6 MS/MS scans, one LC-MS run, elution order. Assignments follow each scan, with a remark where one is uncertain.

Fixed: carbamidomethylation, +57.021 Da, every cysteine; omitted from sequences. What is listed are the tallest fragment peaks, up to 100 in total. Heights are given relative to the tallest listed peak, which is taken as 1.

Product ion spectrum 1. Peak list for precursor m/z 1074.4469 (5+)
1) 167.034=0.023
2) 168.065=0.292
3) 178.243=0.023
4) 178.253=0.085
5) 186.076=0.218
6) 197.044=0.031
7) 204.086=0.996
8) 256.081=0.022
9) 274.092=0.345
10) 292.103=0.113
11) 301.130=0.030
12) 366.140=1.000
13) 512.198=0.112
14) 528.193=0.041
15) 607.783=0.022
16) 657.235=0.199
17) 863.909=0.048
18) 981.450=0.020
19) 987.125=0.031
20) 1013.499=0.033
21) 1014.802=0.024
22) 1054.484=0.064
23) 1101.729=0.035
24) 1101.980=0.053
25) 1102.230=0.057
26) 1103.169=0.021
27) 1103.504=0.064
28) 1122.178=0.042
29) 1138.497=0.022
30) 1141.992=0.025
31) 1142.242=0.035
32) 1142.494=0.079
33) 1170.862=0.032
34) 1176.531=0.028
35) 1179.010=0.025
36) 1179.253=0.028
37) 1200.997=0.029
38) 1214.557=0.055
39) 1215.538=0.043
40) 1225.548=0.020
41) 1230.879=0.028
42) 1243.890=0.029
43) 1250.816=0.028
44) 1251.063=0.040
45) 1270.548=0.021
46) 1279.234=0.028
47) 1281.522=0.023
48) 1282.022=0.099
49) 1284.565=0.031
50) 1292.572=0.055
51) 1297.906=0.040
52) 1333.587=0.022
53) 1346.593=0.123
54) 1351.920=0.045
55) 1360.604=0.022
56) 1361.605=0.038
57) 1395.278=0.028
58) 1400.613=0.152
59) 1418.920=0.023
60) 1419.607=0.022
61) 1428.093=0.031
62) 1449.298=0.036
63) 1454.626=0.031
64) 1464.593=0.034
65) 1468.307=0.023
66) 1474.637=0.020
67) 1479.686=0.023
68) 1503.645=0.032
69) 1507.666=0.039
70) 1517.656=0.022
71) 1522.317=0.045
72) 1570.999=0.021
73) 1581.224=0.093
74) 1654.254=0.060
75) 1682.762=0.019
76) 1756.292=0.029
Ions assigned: no ion series assigned
Call: no peptide assigned

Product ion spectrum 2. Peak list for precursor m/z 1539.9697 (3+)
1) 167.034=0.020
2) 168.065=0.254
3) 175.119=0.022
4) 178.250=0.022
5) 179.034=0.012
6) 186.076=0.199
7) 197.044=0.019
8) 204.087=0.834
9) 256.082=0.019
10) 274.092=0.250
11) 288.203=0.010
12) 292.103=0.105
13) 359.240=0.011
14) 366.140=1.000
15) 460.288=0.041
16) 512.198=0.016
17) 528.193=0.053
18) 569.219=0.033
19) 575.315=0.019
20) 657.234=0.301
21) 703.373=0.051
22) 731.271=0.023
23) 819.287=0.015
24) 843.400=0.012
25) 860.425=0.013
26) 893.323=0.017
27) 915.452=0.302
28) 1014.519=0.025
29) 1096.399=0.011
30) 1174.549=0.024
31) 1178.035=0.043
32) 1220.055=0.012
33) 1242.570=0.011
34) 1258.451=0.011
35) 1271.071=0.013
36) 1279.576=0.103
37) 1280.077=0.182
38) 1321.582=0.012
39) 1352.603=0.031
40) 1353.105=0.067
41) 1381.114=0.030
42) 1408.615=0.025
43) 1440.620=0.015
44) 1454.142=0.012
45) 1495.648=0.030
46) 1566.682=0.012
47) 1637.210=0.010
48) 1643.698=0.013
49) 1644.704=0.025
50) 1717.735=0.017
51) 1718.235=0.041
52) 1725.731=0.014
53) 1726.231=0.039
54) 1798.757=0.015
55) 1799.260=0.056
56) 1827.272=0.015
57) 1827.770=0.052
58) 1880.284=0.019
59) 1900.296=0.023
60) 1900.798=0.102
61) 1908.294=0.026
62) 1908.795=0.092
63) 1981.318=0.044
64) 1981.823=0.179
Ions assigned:
175.12	y1 +R
288.20	y2 +I
359.24	y3 +A
460.29	y4 +T
575.32	y5 +D
703.37	y6 +Q
915.45	y8 +PD
1014.52	y9 +V
1174.55	y10 +C
1321.58	y11 +M[Oxidation]
1408.62	y12 +S
1495.65	y13 +S
1566.68	y14 +A
860.43	b8
1440.62	b13
843.40	b8-NH3
168.07	HexNAc-2H2O oxonium
186.08	HexNAc-H2O oxonium
204.09	HexNAc oxonium
274.09	NeuAc-H2O oxonium
292.10	NeuAc oxonium
366.14	HexHexNAc oxonium
512.20	HexHexNAcFuc oxonium
528.19	Hex2HexNAc oxonium
657.23	HexHexNAcNeuAc oxonium
1178.04	Y0++
1279.58	Y1++
1352.60	Y1+Fuc++
1381.11	Y2++
1454.14	Y2+Fuc++
1280.08	Y1++ isotope
1353.11	Y1+Fuc++ isotope
Call: GLTFQQN[Glycan:HexNAc5Hex5Fuc1NeuAc1]ASSM[Oxidation]CVPDQDTAIR
Assignment confidence: probable

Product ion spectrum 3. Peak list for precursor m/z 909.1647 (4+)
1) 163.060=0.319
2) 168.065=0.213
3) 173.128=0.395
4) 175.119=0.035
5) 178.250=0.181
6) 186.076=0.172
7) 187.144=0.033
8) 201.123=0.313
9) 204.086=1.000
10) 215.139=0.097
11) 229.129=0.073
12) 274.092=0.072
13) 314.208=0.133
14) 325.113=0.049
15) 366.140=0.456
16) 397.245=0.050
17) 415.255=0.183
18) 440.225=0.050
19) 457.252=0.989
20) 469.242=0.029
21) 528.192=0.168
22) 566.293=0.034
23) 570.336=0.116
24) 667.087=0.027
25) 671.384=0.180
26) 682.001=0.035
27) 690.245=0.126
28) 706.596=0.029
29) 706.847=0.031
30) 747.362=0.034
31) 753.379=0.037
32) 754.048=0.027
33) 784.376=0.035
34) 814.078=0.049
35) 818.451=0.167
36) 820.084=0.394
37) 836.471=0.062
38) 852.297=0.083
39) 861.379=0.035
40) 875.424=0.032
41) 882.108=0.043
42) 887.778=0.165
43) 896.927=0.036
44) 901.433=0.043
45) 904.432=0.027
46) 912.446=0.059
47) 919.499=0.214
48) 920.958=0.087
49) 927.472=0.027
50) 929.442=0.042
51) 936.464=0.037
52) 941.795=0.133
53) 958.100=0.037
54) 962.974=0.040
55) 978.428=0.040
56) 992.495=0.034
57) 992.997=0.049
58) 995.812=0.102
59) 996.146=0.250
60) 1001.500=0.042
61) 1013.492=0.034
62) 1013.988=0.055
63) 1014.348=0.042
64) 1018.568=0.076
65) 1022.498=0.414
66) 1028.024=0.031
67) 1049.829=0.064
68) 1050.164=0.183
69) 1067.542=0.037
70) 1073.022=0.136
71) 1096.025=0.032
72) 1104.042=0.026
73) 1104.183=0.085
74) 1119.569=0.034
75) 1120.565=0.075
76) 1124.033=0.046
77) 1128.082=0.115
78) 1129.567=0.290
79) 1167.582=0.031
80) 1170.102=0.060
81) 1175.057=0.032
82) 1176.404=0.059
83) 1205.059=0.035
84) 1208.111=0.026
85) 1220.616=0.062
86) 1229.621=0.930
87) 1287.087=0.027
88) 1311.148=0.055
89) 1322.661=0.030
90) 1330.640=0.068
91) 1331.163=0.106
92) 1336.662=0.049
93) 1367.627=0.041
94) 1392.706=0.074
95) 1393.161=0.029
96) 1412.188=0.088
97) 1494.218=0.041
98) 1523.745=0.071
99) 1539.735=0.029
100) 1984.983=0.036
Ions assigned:
175.12	y1 +R
457.25	y4 +PAN
229.13	y4++
570.34	y5 +I
671.38	y6 +T
818.45	y7 +F
919.50	y8 +T
1018.57	y9 +V
920.96	y17++
1028.02	y19++ +LT
201.12	b2 +TV
314.21	b3 +L
415.26	b4 +T
1336.66	b13
440.23	y4-NH3
912.45	y17-NH3++
962.97	y18-NH3++
397.25	b4-H2O
784.38	b15-NH3++
173.13	a2
168.07	HexNAc-2H2O oxonium
186.08	HexNAc-H2O oxonium
204.09	HexNAc oxonium
366.14	HexHexNAc oxonium
528.19	Hex2HexNAc oxonium
706.60	Y3++++
820.08	Y1+++
887.78	Y2+++
941.80	Y3+++
995.81	Y4+++
1049.83	Y5+++
1128.08	Y0++
1229.62	Y1++
1331.16	Y2++
1412.19	Y3++
187.14	internal LT-CO
215.14	internal LT
706.85	Y3++++ isotope
996.15	Y4+++ isotope
1050.16	Y5+++ isotope
Call: TVLTPATNHMGN[Glycan:HexNAc2Hex6]VTFTIPANR
Assignment confidence: probable

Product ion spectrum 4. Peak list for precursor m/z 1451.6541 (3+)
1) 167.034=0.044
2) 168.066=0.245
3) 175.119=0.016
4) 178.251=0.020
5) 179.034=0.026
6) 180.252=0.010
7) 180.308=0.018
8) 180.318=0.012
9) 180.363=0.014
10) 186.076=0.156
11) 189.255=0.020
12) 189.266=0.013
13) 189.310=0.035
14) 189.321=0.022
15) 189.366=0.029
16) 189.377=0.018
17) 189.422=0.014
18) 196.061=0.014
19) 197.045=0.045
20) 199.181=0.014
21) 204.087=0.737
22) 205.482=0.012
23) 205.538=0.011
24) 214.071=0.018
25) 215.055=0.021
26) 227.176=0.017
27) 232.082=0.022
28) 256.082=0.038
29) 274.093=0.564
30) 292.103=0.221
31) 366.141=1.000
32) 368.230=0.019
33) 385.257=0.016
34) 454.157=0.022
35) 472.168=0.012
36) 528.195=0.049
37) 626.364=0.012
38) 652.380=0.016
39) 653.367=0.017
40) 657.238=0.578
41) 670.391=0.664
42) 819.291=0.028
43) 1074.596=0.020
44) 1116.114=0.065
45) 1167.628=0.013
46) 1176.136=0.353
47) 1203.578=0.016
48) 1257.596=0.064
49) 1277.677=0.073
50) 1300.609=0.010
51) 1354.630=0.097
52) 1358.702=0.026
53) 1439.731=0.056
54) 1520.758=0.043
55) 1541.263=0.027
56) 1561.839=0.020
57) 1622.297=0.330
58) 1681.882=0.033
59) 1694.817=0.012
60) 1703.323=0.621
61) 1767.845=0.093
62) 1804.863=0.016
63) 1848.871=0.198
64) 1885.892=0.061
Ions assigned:
175.12	y1 +R
385.26	y3 +PL
670.39	y6 +PTS
227.18	b2 +II
368.23	y3-NH3
652.38	y6-H2O
653.37	y6-NH3
199.18	a2
168.07	HexNAc-2H2O oxonium
186.08	HexNAc-H2O oxonium
204.09	HexNAc oxonium
274.09	NeuAc-H2O oxonium
292.10	NeuAc oxonium
366.14	HexHexNAc oxonium
528.20	Hex2HexNAc oxonium
657.24	HexHexNAcNeuAc oxonium
1074.60	Y0++
1176.14	Y1++
1277.68	Y2++
1358.70	Y3++
1439.73	Y4++
1520.76	Y5++
Call: IIVPLNNREN[Glycan:HexNAc4Hex5NeuAc2]ISDPTSPLR
Assignment confidence: probable

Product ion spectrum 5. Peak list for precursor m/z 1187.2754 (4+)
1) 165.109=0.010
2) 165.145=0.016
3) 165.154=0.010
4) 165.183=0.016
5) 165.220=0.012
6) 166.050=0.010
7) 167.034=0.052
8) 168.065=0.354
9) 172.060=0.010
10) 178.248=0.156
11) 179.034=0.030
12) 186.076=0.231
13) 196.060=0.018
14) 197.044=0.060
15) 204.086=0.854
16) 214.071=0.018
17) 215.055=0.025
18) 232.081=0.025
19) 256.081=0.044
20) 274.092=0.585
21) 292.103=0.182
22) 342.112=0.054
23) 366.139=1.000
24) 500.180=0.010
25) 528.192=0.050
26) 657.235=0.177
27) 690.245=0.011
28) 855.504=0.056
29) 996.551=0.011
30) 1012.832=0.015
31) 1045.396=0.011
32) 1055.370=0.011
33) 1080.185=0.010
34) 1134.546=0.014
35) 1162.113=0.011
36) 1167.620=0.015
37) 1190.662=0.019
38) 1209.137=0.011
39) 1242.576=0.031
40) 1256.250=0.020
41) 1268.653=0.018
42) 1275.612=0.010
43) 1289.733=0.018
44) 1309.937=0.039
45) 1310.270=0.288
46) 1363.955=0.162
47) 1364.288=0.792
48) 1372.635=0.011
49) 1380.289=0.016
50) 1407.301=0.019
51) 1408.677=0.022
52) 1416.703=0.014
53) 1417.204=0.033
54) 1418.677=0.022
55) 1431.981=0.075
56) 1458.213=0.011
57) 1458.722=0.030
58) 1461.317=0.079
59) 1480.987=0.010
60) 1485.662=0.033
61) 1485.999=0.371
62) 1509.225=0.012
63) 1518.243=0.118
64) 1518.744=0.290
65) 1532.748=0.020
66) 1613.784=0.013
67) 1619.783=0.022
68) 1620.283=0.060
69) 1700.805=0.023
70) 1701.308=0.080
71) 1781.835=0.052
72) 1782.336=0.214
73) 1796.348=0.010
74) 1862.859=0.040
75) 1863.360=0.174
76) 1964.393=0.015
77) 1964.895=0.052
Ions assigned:
342.11	y2 +CY
500.18	y4 +GT
1045.40	y9
855.50	b8
1190.66	b11 +PTH
1289.73	b12 +V
168.07	HexNAc-2H2O oxonium
186.08	HexNAc-H2O oxonium
204.09	HexNAc oxonium
274.09	NeuAc-H2O oxonium
292.10	NeuAc oxonium
366.14	HexHexNAc oxonium
528.19	Hex2HexNAc oxonium
657.24	HexHexNAcNeuAc oxonium
1080.19	Y2+++
1416.70	Y0++
1518.24	Y1++
1619.78	Y2++
1700.81	Y3++
1781.84	Y4++
1417.20	Y0++ isotope
1518.74	Y1++ isotope
1620.28	Y2++ isotope
1701.31	Y3++ isotope
1782.34	Y4++ isotope
Call: TIDRLAGKPTHVN[Glycan:HexNAc4Hex5NeuAc1]VSVVMAEVDGTCY
Assignment confidence: probable

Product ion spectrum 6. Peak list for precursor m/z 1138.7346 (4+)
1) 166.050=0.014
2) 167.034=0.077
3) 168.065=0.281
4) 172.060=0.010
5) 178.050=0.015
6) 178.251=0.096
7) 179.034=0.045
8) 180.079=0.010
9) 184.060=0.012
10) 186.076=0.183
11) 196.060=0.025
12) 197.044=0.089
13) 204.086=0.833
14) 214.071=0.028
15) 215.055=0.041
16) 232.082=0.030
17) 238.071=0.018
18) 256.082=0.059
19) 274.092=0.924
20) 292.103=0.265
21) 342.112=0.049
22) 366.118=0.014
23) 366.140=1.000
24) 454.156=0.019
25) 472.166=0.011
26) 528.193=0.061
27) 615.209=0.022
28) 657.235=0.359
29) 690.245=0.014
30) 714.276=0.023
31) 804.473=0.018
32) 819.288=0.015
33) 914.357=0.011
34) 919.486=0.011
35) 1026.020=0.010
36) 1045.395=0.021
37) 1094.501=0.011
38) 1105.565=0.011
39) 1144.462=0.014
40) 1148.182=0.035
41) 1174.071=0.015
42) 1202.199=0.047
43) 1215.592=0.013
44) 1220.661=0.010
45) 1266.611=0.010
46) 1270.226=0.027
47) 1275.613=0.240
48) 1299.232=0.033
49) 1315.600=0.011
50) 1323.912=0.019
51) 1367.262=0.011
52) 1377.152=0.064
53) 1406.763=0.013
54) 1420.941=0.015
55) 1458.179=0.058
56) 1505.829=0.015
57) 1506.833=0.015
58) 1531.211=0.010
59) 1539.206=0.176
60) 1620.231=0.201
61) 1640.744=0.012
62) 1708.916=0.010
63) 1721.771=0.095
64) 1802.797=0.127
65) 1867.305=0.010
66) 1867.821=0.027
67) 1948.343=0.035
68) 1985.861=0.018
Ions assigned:
342.11	y2 +CY
615.21	y5 +DGT
714.28	y6 +V
914.36	y8 +AE
1045.40	y9 +M
1144.46	y10 +V
804.47	b8
168.07	HexNAc-2H2O oxonium
186.08	HexNAc-H2O oxonium
204.09	HexNAc oxonium
274.09	NeuAc-H2O oxonium
292.10	NeuAc oxonium
366.14	HexHexNAc oxonium
528.19	Hex2HexNAc oxonium
657.24	HexHexNAcNeuAc oxonium
1174.07	Y0++
1275.61	Y1++
1377.15	Y2++
1458.18	Y3++
1539.21	Y4++
1620.23	Y5++
Call: LAGKPTHVN[Glycan:HexNAc4Hex5NeuAc2]VSVVMAEVDGTCY
Assignment confidence: probable

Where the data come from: This sample is of Homo sapiens origin. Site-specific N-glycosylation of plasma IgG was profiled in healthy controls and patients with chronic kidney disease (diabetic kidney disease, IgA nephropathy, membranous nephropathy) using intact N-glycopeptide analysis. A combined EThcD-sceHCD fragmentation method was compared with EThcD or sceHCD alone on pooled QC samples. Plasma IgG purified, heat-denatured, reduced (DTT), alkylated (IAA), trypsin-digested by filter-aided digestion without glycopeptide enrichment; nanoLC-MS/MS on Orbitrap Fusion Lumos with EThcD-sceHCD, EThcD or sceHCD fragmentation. Conditions of this sample: material: blood plasma IgG; clinical group: healthy control. Peptides were generated by digestion with trypsin. MS instrument: Orbitrap Fusion Lumos | fragmentation: HCD.